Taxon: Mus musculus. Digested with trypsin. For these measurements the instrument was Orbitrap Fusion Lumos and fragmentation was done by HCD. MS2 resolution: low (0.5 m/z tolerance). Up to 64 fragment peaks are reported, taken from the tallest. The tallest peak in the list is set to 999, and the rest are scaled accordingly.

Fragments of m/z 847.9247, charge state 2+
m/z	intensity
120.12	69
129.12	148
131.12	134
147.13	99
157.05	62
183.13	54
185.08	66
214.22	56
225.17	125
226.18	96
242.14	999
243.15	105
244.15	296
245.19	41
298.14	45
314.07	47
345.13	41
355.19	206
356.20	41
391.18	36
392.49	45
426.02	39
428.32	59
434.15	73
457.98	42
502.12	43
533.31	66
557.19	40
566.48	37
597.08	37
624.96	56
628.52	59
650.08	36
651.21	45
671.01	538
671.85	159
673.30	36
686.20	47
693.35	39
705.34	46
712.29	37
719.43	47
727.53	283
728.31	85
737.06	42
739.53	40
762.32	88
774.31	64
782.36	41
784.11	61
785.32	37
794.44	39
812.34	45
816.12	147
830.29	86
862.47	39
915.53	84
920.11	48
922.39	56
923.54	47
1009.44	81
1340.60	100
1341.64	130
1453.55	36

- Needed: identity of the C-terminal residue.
  Lysine (K).

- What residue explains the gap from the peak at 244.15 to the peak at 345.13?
  The difference is 100.98, which corresponds to threonine (T), residue mass 101.05.

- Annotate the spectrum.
  y1 147.13; y2 244.15; y3 345.13; y5 533.31; y7 705.34; y8 762.32; y9 922.39; y10 1009.44; y13 1340.60; y13(2+) 671.01; y14 1453.55; y14(2+) 727.53; b2 242.14; b3 355.19; y1-H2O 129.12; y4-H2O 428.32; b2-NH3 225.17; b4-H2O 434.15; b8-H2O 915.53; a2 214.22; imm F 120.12; b3 iso1 356.20

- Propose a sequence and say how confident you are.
  LQLPSFSC[Carbamidomethyl]GTASTTPK, 99%

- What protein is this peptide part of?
  Maternal embryonic leucine zipper kinase (Melk, Q3UMB0), residues 332 to 347.